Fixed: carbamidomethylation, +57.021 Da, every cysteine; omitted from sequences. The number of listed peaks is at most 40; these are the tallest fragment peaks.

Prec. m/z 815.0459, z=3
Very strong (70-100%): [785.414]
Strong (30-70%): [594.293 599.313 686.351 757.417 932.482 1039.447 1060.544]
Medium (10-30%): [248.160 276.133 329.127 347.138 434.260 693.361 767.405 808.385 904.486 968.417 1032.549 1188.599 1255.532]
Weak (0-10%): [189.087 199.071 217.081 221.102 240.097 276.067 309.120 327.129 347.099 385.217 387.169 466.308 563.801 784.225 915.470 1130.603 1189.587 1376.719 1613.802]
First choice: EVRVDSVFQQSEACDVCSVTK, very high
Mods: only the fixed ones; Calculated mass: 2442.1155 Da; Precursor error: +0.1 ppm; Bonds covered: 14 of 20; Neutral mass: 2442.116 Da
Peak identities:
- 248.160: y2
- 434.260: y4
- 594.293: y5
- 693.361: y6
- 808.385: y7
- 968.417: y8
- 1039.447: y9
- 1255.532: y11
- 385.217: b3
- 599.313: b5
- 686.351: b6
- 785.414: b7
- 932.482: b8
- 1060.544: b9
- 1188.599: b10
- 767.405: b7-H2O
- 757.417: a7
- 904.486: a8
- 1032.549: a9
- 189.087: int SE-CO
- 199.071: int SE-H2O
- 217.081: int SE
- 276.067: int CD
- 276.133: int FQ
- 329.127: int VCS-H2O
- 347.099: int ACD
- 347.138: int VCS

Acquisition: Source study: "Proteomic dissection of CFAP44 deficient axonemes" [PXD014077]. The origin of the sample is Leishmania mexicana MHOM/GT/2001/U1103. Conditions of this sample: strain: MHOM/GT/2001/U1103 Cas9 T7; material: flagellar skeletons (axonemes) of promastigotes; genotype: parental (Cas9 T7); extract: detergent- and salt-insoluble flagellar skeleton fraction. Digest: trypsin. Fragment spectra were generated by HCD and measured on Q Exactive.